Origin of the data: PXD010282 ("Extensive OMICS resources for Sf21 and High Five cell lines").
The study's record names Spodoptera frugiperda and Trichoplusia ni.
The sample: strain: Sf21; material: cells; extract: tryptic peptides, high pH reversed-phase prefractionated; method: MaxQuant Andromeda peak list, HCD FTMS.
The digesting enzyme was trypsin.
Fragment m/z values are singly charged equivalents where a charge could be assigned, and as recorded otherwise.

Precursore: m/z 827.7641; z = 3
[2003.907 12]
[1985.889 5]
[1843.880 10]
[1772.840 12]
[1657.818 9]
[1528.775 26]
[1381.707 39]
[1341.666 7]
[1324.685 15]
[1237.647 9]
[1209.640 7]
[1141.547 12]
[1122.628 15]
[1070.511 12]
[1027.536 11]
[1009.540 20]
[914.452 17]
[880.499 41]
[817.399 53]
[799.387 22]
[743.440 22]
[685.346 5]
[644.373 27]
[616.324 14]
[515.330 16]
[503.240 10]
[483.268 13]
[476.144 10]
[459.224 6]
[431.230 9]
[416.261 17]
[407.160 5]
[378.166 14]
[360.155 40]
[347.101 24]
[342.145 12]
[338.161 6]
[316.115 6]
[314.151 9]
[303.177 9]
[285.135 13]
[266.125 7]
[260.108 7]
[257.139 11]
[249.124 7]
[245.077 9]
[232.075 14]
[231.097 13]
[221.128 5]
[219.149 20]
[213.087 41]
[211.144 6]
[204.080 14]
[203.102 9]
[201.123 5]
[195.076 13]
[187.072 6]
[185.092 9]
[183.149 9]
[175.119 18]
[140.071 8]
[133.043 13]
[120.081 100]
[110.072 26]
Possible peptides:
#1 HFAFISNPLLSLASEEELHQAK (confidence 90%)
Chemical formula: C113H173N29O34; Calculated mass: 2480.2700 Da; Precursor mass error: +0.2 ppm; Backbone bonds with an ion: 10 of 21; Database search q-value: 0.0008; Neutral mass: 2480.270 Da
Labelled peaks: 110.07 = immonium H; 120.08 = immonium F; 201.12 = y2-17; 257.14 = a2; 285.14 = b2; 338.16 = b3-18; 483.27 = y4; 503.24 = b4; 616.32 = b5; 685.35 = b6-18; 799.39 = b7-18; 817.40 = b7; 914.45 = b8; 1027.54 = b9; 1070.51 = y9; 1141.55 = y10; 1209.64 = b11-18; 1341.67 = y12